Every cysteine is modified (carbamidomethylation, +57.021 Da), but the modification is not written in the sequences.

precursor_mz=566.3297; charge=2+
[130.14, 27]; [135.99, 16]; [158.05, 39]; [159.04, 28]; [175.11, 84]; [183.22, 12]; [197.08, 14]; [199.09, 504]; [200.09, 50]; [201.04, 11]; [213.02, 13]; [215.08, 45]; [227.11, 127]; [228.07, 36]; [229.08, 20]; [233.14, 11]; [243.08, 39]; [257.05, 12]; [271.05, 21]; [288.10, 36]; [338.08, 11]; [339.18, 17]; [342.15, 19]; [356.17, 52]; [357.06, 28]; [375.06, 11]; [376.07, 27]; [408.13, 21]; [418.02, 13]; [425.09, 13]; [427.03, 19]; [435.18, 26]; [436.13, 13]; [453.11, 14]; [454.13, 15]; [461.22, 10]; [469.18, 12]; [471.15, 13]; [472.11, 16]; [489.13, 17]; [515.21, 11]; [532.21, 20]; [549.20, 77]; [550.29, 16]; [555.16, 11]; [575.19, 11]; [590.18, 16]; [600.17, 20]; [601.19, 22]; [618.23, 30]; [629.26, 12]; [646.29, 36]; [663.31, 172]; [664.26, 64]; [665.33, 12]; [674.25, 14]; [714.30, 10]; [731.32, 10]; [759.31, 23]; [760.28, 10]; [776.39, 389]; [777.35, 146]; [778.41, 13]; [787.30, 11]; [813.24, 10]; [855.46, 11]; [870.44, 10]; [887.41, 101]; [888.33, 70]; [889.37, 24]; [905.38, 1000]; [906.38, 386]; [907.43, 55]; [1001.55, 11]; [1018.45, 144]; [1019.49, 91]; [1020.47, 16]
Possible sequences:
#1 IIELNNFLR [99%]
Formula: C52H86N14O14
Intensity explained: 78%
Protein: Uncharacterized protein (Tery_1090, Q116W8)
Position in protein: 484-492
Measured neutral mass: 1130.645 Da
Matched peaks: 905.38 -> y7, 199.09 -> a2, 776.39 -> y6, 906.38 -> y7 13C, 663.31 -> y5, 777.35 -> y6 13C, 1018.45 -> y8, 227.11 -> b2, 887.41 -> y7-18, 1019.49 -> y8 13C, 175.11 -> y1, 549.20 -> y4, 664.26 -> y5 13C, 356.17 -> b3, 158.05 -> y1-17, 288.10 -> y2, 646.29 -> y5-17, 435.18 -> y3, 759.31 -> y6-17, 271.05 -> y2-17, 532.21 -> y4-17, 550.29 -> y4 13C, 760.28 -> y6-17 13C

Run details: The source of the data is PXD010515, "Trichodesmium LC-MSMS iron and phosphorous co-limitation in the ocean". The sample comes from Trichodesmium erythraeum IMS101. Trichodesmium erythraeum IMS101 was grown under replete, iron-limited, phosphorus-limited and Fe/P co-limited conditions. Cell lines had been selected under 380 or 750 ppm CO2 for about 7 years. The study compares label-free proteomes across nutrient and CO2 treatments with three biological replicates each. The proteins underwent trypsin digestion. The spectra were recorded on Orbitrap Fusion. Fragments were measured at unit resolution, so match them within 0.5 m/z.